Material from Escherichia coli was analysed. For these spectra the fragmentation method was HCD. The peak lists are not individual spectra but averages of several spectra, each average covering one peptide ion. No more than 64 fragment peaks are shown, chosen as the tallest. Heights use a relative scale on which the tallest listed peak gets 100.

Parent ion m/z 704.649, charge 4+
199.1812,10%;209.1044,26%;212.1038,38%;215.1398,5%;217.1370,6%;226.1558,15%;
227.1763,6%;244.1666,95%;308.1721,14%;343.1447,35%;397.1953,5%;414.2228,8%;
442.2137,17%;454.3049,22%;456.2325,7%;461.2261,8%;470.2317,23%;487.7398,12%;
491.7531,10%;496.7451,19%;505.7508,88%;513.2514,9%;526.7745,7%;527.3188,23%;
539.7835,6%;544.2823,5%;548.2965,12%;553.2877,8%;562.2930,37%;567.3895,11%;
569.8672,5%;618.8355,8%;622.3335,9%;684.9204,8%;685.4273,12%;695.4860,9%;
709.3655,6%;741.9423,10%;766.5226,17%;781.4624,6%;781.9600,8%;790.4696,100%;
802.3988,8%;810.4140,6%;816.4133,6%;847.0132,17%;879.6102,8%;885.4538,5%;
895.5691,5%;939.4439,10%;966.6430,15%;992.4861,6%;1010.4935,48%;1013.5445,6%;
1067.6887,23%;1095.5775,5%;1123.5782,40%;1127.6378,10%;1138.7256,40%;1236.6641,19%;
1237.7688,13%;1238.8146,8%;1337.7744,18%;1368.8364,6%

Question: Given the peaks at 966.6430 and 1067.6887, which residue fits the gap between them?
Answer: The separation is 101.0457, consistent with threonine (T) at residue mass 101.0477.

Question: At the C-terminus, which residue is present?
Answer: K (lysine).

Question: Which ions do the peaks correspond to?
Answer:
internal LL-CO: 199.18
b(2)+: 209.10
internal PN: 212.10
y(2)-H2O+: 226.16
internal LL: 227.18
y(2)+: 244.17
b(3)+: 308.17
internal PNM: 343.14
b(8)-NH3++: 397.20
internal PNMV: 442.21
y(4)+: 454.30
internal LPNM: 456.23
b(9)-H2O++: 461.23
b(9)++: 470.23
b(10)-H2O++: 496.75
b(10)++: 505.75
internal PNMVA: 513.25
y(15)+++: 527.32
b(11)-H2O++: 553.29
b(11)++: 562.29
y(5)+: 567.39
y(11)++: 569.87
b(12)++: 618.84
b(6)+: 622.33
y(13)++: 684.92
y(13)++ M+1: 685.43
y(6)+: 695.49
b(7)+: 709.37
y(14)++: 741.94
y(7)+: 766.52
y(15)-H2O++: 781.46
y(15)-NH3++: 781.96
y(15)++: 790.47
b(8)+: 810.41
y(16)++: 847.01
y(8)+: 879.61
y(9)+: 966.64
b(10)-H2O+: 992.49
b(10)+: 1010.49
y(10)+: 1067.69
a(11)+: 1095.58
b(11)+: 1123.58
y(11)+: 1138.73
b(12)+: 1236.66
y(13)+: 1368.84

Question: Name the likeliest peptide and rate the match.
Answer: AHVKGESTEALLPNMVATSLAKLPIPK
Assignment confidence: secure, 99%
Other candidates: -

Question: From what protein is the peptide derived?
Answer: Glycine--tRNA ligase beta subunit (glyS, P00961), residues 120 to 146.

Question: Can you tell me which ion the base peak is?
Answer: That's y(15)++ at m/z 790.4696, in other words the last 15 residues (PNMVATSLAKLPIPK), charge 2+.

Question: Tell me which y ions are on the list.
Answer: y2, y4, y5, y6, y7, y8, y9, y10, y11, y13, y14, y15 and y16.